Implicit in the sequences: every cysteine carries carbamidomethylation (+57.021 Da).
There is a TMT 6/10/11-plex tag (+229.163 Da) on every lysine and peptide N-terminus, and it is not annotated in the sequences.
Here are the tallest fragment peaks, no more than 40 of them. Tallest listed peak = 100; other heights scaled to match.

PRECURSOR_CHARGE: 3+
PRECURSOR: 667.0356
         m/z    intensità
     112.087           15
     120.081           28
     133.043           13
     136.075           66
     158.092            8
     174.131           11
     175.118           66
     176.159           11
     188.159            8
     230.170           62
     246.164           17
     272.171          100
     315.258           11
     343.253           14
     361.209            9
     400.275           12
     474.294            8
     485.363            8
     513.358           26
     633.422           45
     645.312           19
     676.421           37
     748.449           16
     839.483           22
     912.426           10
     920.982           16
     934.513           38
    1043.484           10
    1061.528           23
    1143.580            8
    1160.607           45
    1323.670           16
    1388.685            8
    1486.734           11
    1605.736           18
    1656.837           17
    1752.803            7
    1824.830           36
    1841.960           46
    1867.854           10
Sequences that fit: {"LGLYYPEGEDTKR": 0.99}
Monoisotopic mass: 1998.0828 Da | Backbone bonds with an ion: 9 of 12 | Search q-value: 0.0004 | Protein: Thrombospondin (M4LY86) | Protein positions: 123-135 | Species: Nematostella vectensis | Precursor neutral mass: 1998.085 Da | Order not shown by the fragments: P6-E7, G8-E9, T11-K12
Peak identities: y1 = 175.118 | y3 = 633.422 | y4 = 748.449 | y6 = 934.513 | y8 = 1160.607 | y9 = 1323.670 | y10 = 1486.734 | y12 = 1656.837 | b1 = 343.253 | b2 = 400.275 | b3 = 513.358 | b4 = 676.421 | b5 = 839.483 | y1-NH3 = 158.092 | y8-NH3 = 1143.580 | a1 = 315.258 | a3 = 485.363 | R-NH3 immonium = 112.087 | Y immonium = 136.075 | tag ion = 230.170

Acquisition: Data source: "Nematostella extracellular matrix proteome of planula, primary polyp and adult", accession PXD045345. Taxon: Nematostella vectensis. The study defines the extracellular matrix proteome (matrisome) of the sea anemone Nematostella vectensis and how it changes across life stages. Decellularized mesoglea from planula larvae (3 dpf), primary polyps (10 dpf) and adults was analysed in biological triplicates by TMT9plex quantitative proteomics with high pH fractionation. Conditions of this sample: material: decellularized mesoglea (extracellular matrix). Proteins were proteolysed with trypsin. The measurements were made on Q Exactive.